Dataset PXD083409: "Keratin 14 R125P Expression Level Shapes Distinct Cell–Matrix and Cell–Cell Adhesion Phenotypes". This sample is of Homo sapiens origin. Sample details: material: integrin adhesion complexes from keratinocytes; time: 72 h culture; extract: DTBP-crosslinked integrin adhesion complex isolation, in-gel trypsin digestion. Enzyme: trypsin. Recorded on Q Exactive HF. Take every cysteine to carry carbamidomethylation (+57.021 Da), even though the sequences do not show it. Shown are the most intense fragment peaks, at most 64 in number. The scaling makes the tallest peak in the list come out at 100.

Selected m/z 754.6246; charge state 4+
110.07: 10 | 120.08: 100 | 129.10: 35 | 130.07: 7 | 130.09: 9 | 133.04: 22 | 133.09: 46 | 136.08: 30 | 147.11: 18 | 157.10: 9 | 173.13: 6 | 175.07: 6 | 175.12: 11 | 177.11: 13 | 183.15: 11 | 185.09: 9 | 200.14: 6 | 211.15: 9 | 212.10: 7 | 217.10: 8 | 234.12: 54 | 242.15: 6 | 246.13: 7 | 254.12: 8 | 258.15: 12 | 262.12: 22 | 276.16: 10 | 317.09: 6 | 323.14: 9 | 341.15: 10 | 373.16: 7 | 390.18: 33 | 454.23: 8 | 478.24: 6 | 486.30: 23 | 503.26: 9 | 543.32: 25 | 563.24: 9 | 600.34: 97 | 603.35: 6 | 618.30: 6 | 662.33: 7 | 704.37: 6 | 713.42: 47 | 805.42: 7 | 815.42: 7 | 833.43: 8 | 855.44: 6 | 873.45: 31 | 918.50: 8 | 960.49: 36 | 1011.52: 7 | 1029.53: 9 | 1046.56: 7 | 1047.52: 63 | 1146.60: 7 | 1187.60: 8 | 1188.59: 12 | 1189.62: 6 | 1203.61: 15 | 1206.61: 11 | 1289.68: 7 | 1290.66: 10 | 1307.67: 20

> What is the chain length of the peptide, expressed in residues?
It has 28 residues.

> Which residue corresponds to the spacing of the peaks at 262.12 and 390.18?
The interval measures 128.06 and matches glutamine (Q), residue mass 128.06.

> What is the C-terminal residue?
Lysine [K].

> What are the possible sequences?
1) NFQLDSKPLYTPSSSFGVSSCLGGPLEK 99%

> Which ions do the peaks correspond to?
| m/z | ion |
|---|---|
| 147.11 | y1 |
| 486.30 | y4 |
| 543.32 | y5 |
| 600.34 | y6 |
| 713.42 | y7 |
| 873.45 | y8 |
| 960.49 | y9 |
| 1047.52 | y10 |
| 1146.60 | y11 |
| 1203.61 | y12 |
| 262.12 | b2 |
| 390.18 | b3 |
| 503.26 | b4 |
| 833.43 | b7 |
| 1206.61 | b10 |
| 1307.67 | b11 |
| 129.10 | y1-H2O |
| 130.09 | y1-NH3 |
| 258.15 | y2-H2O |
| 130.07 | y2-NH3^2+ |
| 855.44 | y8-H2O |
| 373.16 | b3-NH3 |
| 1290.66 | b11-NH3 |
| 234.12 | a2 |
| 805.42 | a7 |
| 157.10 | int. GV |
| 175.07 | int. SS |
| 183.15 | int. PL-CO |
| 185.09 | int. PS |
| 211.15 | int. PL |
| 212.10 | int. GGP |
| 242.15 | int. QL |
| 120.08 | immonium F |
| 133.04 | immonium C(cam) |
| 136.08 | immonium Y |

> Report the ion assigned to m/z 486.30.
Assignment for m/z 486.30: y4, i.e. the last 4 residues (PLEK), charge 1+.